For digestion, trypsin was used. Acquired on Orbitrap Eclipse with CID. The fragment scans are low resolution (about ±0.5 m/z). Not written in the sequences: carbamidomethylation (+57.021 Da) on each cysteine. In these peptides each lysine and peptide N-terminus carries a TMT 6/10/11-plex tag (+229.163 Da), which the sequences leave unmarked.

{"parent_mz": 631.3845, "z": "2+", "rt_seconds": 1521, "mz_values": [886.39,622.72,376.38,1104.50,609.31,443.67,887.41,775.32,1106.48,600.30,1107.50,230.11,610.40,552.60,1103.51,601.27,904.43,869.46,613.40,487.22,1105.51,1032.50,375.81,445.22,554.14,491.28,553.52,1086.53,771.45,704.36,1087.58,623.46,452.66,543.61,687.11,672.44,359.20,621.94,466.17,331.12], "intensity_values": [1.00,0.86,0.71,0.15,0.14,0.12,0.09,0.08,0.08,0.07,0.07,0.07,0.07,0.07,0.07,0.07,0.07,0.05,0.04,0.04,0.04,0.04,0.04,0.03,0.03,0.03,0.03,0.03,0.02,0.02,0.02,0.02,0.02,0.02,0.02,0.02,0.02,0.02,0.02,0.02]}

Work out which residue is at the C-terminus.
Lysine, i.e. K.

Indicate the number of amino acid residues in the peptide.
Peptide length = 7 residues.

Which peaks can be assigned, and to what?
{"376.38": "y1 +K", "491.28": "y2 +D", "704.36": "y4 +NV", "775.32": "y5 +A", "331.12": "b1 +T", "487.22": "b2 +R", "672.44": "b4 +AN", "771.45": "b5 +V", "886.39": "b6 +D", "443.67": "b6(2+)", "359.20": "y1-NH3", "869.46": "b6-NH3", "622.72": "p-H2O(2+)", "887.41": "b6+i"}

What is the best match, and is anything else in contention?
TRANVDK
Certainty: confident

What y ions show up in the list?
y1, y2, y4 and y5.